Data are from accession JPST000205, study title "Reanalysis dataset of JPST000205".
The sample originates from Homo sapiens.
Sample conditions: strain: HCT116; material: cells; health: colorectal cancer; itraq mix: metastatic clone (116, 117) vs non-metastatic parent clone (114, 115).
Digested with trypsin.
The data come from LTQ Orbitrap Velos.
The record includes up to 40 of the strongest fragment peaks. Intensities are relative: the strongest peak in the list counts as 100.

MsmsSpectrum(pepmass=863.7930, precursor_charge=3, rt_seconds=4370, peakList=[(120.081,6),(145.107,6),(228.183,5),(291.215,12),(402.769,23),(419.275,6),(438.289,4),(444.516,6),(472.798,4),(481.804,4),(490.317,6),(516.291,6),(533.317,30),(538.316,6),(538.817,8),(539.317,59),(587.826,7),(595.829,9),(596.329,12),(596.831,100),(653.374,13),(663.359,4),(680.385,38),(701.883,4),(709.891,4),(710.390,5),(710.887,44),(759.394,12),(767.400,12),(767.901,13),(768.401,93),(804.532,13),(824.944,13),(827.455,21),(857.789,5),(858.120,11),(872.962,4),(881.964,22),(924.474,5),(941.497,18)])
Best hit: [+144.1021]-K[+144.1021]K[+144.1021]DASDDLDDLNFFNQK[+144.1021]
Certainty: secure
Formula: C103[13C]12H181N27[15N]4O36 | Calculated monoisotopic mass: 2588.3570 Da | Mass error: +0.1 ppm | Bond coverage: 14 of 16 | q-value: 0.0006 | Protein: Eukaryotic translation initiation factor 2 subunit 2 (EIF2S2, P20042) | Residues: 63-79 | Organism: Homo sapiens
Identified fragments:
596.831  b7(2+)
768.401  b10(2+)
539.317  b6(2+)
710.887  b9(2+)
680.385  y4
533.317  y3
402.769  b3(2+)
881.964  b12(2+)
827.455  y5
941.497  y6
653.374  b8(2+)
824.944  b11(2+)
804.532  b3
291.215  y1
759.394  b10-18(2+)
858.120  precursor-17(3+)
587.826  b7-18(2+)
120.081  Imm-F
419.275  y2
516.291  y3-17
145.107  whole tag
924.474  y6-17
857.789  precursor-18(3+)
472.798  b5-18(2+)
481.804  b5(2+)
872.962  b12-18(2+)
438.289  b4(2+)
701.883  b9-18(2+)
663.359  y4-17